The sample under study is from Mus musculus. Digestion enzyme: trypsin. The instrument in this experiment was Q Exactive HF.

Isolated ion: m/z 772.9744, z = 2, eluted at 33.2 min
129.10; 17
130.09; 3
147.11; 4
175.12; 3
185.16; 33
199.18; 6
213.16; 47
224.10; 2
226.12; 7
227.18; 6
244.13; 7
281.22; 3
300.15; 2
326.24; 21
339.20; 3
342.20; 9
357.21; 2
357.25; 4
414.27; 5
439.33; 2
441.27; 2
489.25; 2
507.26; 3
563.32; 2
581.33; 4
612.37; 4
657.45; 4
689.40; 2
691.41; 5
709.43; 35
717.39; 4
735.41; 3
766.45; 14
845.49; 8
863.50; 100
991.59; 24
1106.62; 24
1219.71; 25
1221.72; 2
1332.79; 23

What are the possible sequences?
{"VIILDKPGPPTGPIK": "99%"}

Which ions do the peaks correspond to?
y9 (863.50) | b2 (213.16) | y7 (709.43) | a2 (185.16) | y12 (1219.71) | y10 (991.59) | y11 (1106.62) | y13 (1332.79) | b3 (326.24) | y1-H2O (129.10) | y8 (766.45) | int(ILD) (342.20) | y9-H2O (845.49) | int(DK) (244.13) | int(II) (227.18) | int(II-CO) (199.18) | y4 (414.27) | y7-H2O (691.41) | y6 (612.37) | y1 (147.11) | int(PGPPTG) (507.26) | y1-NH3 (130.09) | int(PPTGPI) (563.32) | b4 (439.33) | int(LDK) (357.21)

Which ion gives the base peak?
m/z 863.50, ion y9, the last 9 residues (PGPPTGPIK), charge 1+.

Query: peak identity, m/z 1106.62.
Assignment for m/z 1106.62: y11, i.e. the last 11 residues (DKPGPPTGPIK), charge 1+.

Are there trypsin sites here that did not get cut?
There are none.

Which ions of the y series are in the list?
y1, y4, y6, y7, y8, y9, y10, y11, y12 and y13.